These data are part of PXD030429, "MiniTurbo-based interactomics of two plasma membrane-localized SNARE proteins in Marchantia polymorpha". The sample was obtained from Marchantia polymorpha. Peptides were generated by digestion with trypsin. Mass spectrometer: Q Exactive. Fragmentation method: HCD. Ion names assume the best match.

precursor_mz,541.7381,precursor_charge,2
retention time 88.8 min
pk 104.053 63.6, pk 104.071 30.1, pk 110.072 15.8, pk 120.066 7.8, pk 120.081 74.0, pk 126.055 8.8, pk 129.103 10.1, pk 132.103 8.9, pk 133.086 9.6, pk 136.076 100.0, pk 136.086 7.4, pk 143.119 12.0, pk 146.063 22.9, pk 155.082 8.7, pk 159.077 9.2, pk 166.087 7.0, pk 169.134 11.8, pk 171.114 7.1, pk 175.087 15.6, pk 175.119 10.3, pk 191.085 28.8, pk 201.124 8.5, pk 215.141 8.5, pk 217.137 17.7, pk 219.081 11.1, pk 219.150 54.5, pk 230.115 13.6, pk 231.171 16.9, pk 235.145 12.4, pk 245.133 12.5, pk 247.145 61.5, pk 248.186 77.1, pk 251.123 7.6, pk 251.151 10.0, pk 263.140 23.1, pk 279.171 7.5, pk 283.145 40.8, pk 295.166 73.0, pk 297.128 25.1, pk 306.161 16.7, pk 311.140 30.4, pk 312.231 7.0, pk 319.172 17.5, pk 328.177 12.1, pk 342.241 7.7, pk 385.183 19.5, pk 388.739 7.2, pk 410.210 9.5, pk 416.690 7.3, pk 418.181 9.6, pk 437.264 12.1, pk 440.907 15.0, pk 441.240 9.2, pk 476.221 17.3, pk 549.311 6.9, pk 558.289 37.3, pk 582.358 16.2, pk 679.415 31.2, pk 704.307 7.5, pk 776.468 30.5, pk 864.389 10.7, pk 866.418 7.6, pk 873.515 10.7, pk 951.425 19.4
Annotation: imm(M) 104.053, imm(H) 110.072, y1 120.066, y2-H2O 159.077, a2 191.085, b2 219.081, y3-H2O 230.115, y4 385.183, b8++ 418.181, y10++ 476.221, y9 864.389, y10 951.425
Peptide call: MSGGDHIHAGT
Probability: 0.55
Also possible: none